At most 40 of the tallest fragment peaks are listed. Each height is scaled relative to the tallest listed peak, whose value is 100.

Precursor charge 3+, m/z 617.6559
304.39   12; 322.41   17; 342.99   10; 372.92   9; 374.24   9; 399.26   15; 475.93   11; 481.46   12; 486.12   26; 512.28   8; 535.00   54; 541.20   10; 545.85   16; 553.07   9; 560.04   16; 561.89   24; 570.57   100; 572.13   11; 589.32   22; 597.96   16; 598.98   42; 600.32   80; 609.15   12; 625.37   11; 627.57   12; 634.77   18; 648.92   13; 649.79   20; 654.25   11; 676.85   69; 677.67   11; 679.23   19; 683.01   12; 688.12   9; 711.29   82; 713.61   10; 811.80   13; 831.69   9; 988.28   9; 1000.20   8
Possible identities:
1. C[+57.0215]DFLYEAAVAGGVPILR, probability 0.60
Peak labels: 486.12 [b8 2+] | 512.28 [y11 2+] | 535.00 [b9 2+] | 561.89 [b10-H2O 2+] | 570.57 [b10 2+] | 598.98 [b11 2+] | 654.25 [y6] | 711.29 [y7]

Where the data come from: The sample under study is from Trichococcus patagoniensis. Cells lysed by French press; 40 µg protein run briefly on SDS gel, Coomassie stained, reduced and carbamidomethylated, cut into 4 slices, in-gel trypsin digestion; nanoLC–LTQ-Orbitrap XL MS/MS. Experimental condition: strain: DSM 18806T; material: cells; treatment: growth at 30 °C; extract: French press lysate, in-gel tryptic digest; fraction: gel slice b. Digestion enzyme: trypsin. Precursor fragmentation: CID. Fragment masses are of low resolution, good to about 0.5 m/z.